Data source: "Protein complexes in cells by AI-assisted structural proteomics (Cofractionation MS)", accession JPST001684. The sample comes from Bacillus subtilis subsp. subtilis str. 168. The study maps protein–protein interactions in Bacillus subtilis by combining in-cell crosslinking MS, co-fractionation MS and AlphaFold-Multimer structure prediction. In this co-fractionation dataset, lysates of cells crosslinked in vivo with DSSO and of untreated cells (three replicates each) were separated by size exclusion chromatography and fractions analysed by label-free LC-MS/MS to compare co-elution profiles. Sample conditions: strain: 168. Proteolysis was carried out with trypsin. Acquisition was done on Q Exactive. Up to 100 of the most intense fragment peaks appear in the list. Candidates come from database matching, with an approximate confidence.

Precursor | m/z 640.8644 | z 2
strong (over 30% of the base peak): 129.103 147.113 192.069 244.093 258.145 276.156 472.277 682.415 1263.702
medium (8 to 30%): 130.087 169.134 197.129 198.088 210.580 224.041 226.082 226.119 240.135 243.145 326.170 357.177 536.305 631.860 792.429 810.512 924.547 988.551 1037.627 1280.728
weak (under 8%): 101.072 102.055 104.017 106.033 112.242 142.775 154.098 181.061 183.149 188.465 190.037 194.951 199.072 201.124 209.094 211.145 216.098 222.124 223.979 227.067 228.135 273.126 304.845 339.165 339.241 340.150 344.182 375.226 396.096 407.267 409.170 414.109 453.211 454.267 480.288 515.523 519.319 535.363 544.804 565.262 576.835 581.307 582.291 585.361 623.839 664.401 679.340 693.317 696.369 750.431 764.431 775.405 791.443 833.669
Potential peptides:
1. QDLNKPLPVEK - 0.99
Modified residues: none; Formula: C57H97N15O18; Monoisotopic mass: 1279.7136 Da; Precursor mass error: +0.5 ppm; Matched intensity: 72%; From protein: ATP synthase subunit alpha (atpA, P37808); Organism: Bacillus subtilis; Observed mass: 1279.714 Da; Residues the ladder does not order: none
Peak identities:
101.072 → a1+
102.055 → Imm-E
129.103 → y1-H2O+
130.087 → y1-NH3+
147.113 → y1+
169.134 → internal PV-CO
183.149 → internal PL-CO
197.129 → internal PV
211.145 → internal PL
216.098 → a2+
226.082 → b2-H2O+
227.067 → b2-NH3+
228.135 → internal LN
243.145 → internal NK
244.093 → b2+
258.145 → y2-H2O+
276.156 → y2+
326.170 → internal PVE
339.165 → b3-H2O+
339.241 → internal KPL
340.150 → b3-NH3+
357.177 → b3+
375.226 → y3+
407.267 → internal PLPV
453.211 → b4-H2O+
454.267 → y4-H2O+
472.277 → y4+
519.319 → y9++
536.305 → internal PLPVE
576.835 → y10++
581.307 → b5-H2O+
582.291 → b5-NH3+
585.361 → y5+
631.860 → p-H2O++
664.401 → y6-H2O+
679.340 → b6-NH3+
682.415 → y6+
696.369 → b6+
791.443 → b7-H2O+
792.429 → b7-NH3+
810.512 → y7+
924.547 → y8+
988.551 → b9-NH3+
1280.728 → p+